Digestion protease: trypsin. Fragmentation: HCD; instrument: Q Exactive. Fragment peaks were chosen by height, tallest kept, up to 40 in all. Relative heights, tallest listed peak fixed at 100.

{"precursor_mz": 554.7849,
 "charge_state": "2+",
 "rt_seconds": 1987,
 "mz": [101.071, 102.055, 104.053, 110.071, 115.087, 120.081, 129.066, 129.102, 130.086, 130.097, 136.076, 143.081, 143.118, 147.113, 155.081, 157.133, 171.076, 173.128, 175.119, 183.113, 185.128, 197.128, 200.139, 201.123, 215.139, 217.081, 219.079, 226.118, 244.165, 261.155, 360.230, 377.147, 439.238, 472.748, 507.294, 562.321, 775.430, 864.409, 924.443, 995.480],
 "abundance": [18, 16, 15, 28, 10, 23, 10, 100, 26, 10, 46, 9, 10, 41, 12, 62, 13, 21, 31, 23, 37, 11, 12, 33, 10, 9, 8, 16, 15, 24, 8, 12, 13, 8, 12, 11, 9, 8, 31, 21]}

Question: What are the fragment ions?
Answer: immonium F (120.081), y(1)-H2O (129.102), y(1)-NH3 (130.086), y(1) (147.113), a(2) (157.133), b(2) (185.128), y(2) (261.155), y(4) (507.294), y(9) (924.443), y(10) (995.480)

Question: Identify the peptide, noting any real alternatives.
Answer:
* IAGGSTDFVNK (prob. 0.99)

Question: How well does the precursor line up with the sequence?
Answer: Error -0.7 ppm vs. calculated m/z 554.7853.

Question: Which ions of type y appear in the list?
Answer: y1, y2, y4, y9 and y10.

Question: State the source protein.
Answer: Isoform E of Protein CREBRF homolog (REPTOR, Q9VC61-2), residues 783 to 793.

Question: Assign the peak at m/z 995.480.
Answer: The annotation at m/z 995.480 is y(10), which stands for the last 10 residues (AGGSTDFVNK), charge 1+.